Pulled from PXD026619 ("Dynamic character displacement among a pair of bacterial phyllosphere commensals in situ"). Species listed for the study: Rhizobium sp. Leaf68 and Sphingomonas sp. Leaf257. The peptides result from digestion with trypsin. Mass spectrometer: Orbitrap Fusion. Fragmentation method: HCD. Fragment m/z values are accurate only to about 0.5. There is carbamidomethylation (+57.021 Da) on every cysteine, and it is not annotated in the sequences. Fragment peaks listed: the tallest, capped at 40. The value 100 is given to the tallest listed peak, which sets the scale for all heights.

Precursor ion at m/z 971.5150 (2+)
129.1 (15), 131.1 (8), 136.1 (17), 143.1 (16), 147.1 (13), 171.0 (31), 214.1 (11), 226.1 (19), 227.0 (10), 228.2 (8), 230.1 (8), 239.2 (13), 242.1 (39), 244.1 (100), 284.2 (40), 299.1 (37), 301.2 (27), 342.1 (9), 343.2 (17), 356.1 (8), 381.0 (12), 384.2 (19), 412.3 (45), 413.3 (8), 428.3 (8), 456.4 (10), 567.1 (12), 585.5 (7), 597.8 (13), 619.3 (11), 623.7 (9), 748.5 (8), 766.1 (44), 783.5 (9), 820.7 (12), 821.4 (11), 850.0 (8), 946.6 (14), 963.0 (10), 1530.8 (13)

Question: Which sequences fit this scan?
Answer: IGIQPEDGGEVVEYLVPK, confident, 99%

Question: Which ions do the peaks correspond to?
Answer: 129.1 -> y1-H2O, 136.1 -> Imm-Y, 143.1 -> a2, 147.1 -> y1, 171.0 -> b2, 226.1 -> y2-H2O, 244.1 -> y2, 284.2 -> b3, 343.2 -> y3, 384.2 -> a4, 412.3 -> b4, 413.3 -> b4 iso1, 456.4 -> y4, 567.1 -> y10++, 619.3 -> y5, 748.5 -> y6, 766.1 -> y14++, 946.6 -> y8, 1530.8 -> y14

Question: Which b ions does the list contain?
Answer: b2, b3 and b4.

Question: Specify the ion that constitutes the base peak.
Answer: Ion y2 is the peak at m/z 244.1: the last 2 residues (PK), charge 1+.

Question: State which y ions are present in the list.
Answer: y1, y2, y3, y4, y5, y6, y8, y10 and y14.

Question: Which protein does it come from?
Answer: DNA-directed RNA polymerase subunit beta' (rpoC, A0ABU5LLQ8, Sphingomonas sanguinis), residues 1165 to 1182; the same sequence is also encoded elsewhere (other genes: 1).